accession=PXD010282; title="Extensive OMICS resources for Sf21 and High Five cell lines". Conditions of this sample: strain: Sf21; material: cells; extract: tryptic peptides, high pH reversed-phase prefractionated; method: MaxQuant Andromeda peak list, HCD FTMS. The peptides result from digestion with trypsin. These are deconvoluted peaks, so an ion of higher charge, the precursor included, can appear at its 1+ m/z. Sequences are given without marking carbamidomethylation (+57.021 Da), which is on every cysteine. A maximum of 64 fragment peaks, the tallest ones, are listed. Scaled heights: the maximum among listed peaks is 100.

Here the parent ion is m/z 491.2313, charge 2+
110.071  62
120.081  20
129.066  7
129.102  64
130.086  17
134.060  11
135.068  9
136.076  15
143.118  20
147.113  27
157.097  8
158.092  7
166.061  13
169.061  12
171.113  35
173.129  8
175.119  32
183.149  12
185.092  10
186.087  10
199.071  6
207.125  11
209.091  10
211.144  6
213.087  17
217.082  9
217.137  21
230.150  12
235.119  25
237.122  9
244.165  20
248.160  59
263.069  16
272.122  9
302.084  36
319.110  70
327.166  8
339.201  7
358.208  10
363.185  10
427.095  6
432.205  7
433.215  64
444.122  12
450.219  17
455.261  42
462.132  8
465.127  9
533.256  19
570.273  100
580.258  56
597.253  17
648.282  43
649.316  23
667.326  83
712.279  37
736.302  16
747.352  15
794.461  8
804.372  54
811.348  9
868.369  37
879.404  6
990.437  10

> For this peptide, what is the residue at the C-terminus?
Lysine, written K.

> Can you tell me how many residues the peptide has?
Residues: 9.

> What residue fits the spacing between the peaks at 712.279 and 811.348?
Measured gap 99.069 versus residue mass 99.068: a match to valine (V).

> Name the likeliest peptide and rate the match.
LGVDM[Oxidation]SDTK
Chance of being right: 99%
Runners-up: none found

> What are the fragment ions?
129.102 = y1-H2O, 130.086 = y1-NH3, 143.118 = a2, 147.113 = y1, 171.113 = b2, 230.150 = y2-H2O, 248.160 = y2, 272.122 = internal GVD, 363.185 = y3, 432.205 = y4-H2O, 450.219 = y4, 465.127 = internal DM[Oxidation]SD, 533.256 = y5-CH4SO, 597.253 = y5, 648.282 = y6-CH4SO, 712.279 = y6, 747.352 = y7-CH4SO, 804.372 = y8-CH4SO, 811.348 = y7, 868.369 = y8

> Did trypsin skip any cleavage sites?
No site was missed.

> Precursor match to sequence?
With a calculated m/z of 491.2315, the error comes to -0.4 ppm.

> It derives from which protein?
Nucleolar GTP-binding protein 1 (LOC118279740, A0A9R0E2Y3, Spodoptera frugiperda), residues 548 to 556 (not unique: other genes encoding it, 1).

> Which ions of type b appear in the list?
b2.